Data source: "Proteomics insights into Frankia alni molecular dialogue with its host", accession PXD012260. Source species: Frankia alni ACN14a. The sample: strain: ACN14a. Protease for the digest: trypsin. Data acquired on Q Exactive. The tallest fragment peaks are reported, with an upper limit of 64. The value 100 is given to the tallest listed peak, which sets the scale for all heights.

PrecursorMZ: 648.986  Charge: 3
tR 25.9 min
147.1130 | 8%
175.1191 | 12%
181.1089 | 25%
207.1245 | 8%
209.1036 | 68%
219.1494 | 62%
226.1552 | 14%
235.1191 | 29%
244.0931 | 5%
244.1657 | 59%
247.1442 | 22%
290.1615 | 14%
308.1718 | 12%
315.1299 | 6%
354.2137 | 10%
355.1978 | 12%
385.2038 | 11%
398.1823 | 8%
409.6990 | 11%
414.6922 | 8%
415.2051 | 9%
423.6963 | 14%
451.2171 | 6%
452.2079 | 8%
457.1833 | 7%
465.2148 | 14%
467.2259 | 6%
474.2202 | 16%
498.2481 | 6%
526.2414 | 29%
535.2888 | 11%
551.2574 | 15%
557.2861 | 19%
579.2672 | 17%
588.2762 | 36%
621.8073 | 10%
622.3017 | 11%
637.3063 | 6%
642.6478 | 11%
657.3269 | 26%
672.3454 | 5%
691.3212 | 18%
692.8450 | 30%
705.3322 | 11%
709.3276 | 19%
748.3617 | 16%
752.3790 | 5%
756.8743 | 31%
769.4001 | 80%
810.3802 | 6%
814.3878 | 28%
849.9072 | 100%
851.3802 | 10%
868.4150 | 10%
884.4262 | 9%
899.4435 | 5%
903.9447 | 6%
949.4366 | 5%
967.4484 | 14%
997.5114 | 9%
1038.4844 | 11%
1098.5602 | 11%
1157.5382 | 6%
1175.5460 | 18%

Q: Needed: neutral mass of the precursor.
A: Multiplying (m/z − 1.00728) by 3 gives a neutral mass of 1943.936 Da.

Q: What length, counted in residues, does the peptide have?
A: Peptide length = 18 residues.

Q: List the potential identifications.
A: FVADQAAEGSSPRPEVER, probability 0.99

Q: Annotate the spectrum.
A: 175.1191 -> y1, 219.1494 -> a2, 247.1442 -> b2, 315.1299 -> int. ADQ, 557.2861 -> y10²⁺, 621.8073 -> y11²⁺, 657.3269 -> y12²⁺, 692.8450 -> y13²⁺, 748.3617 -> y14-NH3²⁺, 756.8743 -> y14²⁺, 814.3878 -> y15²⁺, 849.9072 -> y16²⁺, 899.4435 -> y17²⁺

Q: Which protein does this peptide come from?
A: Protein-L-isoaspartate O-methyltransferase (FRAAL2702, Q0RMA4), residues 20 to 37.

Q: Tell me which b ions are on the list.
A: b2.

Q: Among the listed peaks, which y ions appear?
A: y1, y10, y11, y12, y13, y14, y15, y16 and y17.

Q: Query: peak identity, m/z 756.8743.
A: That's y14²⁺ at m/z 756.8743, in other words the last 14 residues (QAAEGSSPRPEVER), charge 2+.